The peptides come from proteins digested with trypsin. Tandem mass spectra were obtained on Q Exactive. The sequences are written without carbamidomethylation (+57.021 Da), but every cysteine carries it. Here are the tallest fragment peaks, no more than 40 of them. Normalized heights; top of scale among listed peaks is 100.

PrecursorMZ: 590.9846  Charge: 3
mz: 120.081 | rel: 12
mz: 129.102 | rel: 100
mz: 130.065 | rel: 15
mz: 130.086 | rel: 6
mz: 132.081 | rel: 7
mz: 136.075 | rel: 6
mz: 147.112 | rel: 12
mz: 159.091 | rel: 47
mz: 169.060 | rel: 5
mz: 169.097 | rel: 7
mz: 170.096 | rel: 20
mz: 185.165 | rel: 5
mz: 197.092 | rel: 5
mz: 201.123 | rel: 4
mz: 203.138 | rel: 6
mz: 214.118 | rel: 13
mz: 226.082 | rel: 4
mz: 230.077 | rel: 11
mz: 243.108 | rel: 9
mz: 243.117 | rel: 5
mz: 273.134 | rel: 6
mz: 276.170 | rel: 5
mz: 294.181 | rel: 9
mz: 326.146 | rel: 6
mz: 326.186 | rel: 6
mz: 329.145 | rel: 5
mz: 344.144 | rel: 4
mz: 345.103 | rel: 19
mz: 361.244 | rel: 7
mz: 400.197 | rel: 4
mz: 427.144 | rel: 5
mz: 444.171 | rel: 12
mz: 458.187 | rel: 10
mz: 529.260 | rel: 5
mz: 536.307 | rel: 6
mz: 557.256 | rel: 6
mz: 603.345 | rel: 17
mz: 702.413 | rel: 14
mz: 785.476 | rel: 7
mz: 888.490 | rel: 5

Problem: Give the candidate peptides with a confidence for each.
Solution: VNDDIIVNWVNQTLK [99%]

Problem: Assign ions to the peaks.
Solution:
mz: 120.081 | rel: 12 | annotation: unassigned
mz: 129.102 | rel: 100 | annotation: y1-H2O
mz: 130.065 | rel: 15 | annotation: unassigned
mz: 130.086 | rel: 6 | annotation: y1-NH3
mz: 132.081 | rel: 7 | annotation: unassigned
mz: 136.075 | rel: 6 | annotation: unassigned
mz: 147.112 | rel: 12 | annotation: y1
mz: 159.091 | rel: 47 | annotation: imm. W
mz: 169.060 | rel: 5 | annotation: unassigned
mz: 169.097 | rel: 7 | annotation: unassigned
mz: 170.096 | rel: 20 | annotation: unassigned
mz: 185.165 | rel: 5 | annotation: unassigned
mz: 197.092 | rel: 5 | annotation: b2-NH3
mz: 201.123 | rel: 4 | annotation: unassigned
mz: 203.138 | rel: 6 | annotation: unassigned
mz: 214.118 | rel: 13 | annotation: b2
mz: 226.082 | rel: 4 | annotation: unassigned
mz: 230.077 | rel: 11 | annotation: unassigned
mz: 243.108 | rel: 9 | annotation: unassigned
mz: 243.117 | rel: 5 | annotation: unassigned
mz: 273.134 | rel: 6 | annotation: unassigned
mz: 276.170 | rel: 5 | annotation: unassigned
mz: 294.181 | rel: 9 | annotation: unassigned
mz: 326.146 | rel: 6 | annotation: unassigned
mz: 326.186 | rel: 6 | annotation: unassigned
mz: 329.145 | rel: 5 | annotation: b3
mz: 344.144 | rel: 4 | annotation: DDI internal
mz: 345.103 | rel: 19 | annotation: NDD internal
mz: 361.244 | rel: 7 | annotation: y3
mz: 400.197 | rel: 4 | annotation: VNW internal
mz: 427.144 | rel: 5 | annotation: b4-NH3
mz: 444.171 | rel: 12 | annotation: b4
mz: 458.187 | rel: 10 | annotation: NDDI internal
mz: 529.260 | rel: 5 | annotation: a5
mz: 536.307 | rel: 6 | annotation: unassigned
mz: 557.256 | rel: 6 | annotation: b5
mz: 603.345 | rel: 17 | annotation: y5
mz: 702.413 | rel: 14 | annotation: y6
mz: 785.476 | rel: 7 | annotation: unassigned
mz: 888.490 | rel: 5 | annotation: y7

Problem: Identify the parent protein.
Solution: Lymphocyte cytosolic protein 1 (LCP1, A0A5F5Q0H5), residues 525 to 539; the same sequence is also encoded elsewhere (other genes: 1).

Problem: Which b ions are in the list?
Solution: b2, b3, b4 and b5.

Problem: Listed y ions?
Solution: y1, y3, y5, y6 and y7.

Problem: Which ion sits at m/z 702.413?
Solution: What appears at m/z 702.413 is y6, namely the last 6 residues (VNQTLK), charge 1+.